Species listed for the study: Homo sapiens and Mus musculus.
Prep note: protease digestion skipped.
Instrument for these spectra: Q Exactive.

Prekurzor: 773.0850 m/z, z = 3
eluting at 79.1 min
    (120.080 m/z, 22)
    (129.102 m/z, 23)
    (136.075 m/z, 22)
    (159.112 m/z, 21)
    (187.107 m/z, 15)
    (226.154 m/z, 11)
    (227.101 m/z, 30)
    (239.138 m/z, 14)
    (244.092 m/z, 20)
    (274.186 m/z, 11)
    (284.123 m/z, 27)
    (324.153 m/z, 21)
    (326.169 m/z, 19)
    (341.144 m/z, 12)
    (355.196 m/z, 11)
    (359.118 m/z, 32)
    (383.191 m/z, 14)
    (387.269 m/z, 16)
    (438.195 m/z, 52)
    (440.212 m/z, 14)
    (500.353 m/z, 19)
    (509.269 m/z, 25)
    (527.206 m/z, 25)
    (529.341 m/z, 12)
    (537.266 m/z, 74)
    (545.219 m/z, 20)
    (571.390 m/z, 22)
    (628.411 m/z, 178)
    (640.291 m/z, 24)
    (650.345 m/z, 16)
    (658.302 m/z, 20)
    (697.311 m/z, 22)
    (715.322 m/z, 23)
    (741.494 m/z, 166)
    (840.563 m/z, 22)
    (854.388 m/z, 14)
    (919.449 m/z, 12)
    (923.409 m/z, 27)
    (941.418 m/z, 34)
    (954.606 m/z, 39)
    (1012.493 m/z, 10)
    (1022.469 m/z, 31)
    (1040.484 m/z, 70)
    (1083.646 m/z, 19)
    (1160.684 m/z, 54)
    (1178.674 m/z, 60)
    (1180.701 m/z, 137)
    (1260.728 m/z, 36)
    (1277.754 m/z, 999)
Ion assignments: 274.186 [y(2)] | 387.269 [y(3)] | 500.353 [y(4)] | 571.390 [y(5)] | 628.411 [y(6)] | 741.494 [y(7)] | 840.563 [y(8)] | 954.606 [y(9)] | 1083.646 [y(10)] | 1180.701 [y(11)] | 1277.754 [y(12)] | 187.107 [b(2)] | 545.219 [b(5)] | 658.302 [b(6)] | 715.322 [b(7)] | 941.418 [b(9)] | 1040.484 [b(10)] | 1260.728 [y(12)-17] | 284.123 [b(3)-18] | 527.206 [b(5)-18] | 640.291 [b(6)-18] | 697.311 [b(7)-18] | 923.409 [b(9)-18] | 1022.469 [b(10)-18] | 159.112 [a(2)] | 1012.493 [a(10)] | 227.101 [internal PE] | 244.092 [internal DQ] | 324.153 [internal PPE] | 326.169 [internal PEV] | 341.144 [internal PEN] | 359.118 [internal DQD] | 383.191 [internal DLGP] | 438.195 [internal PPEN] | 440.212 [internal PENV] | 537.266 [internal PPENV] | 650.345 [internal PPENVL]
Peptide call: SVDQDLGPEVPPENVLGALLRV [0.99]
Elemental formula: C102H169N27O34
Theoretical neutral mass: 2316.2325 Da
Backbone bonds with an ion: 16 of 21
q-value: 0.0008
Protein: ProSAAS (Pcsk1n, Q9QXV0)
Organism: Mus musculus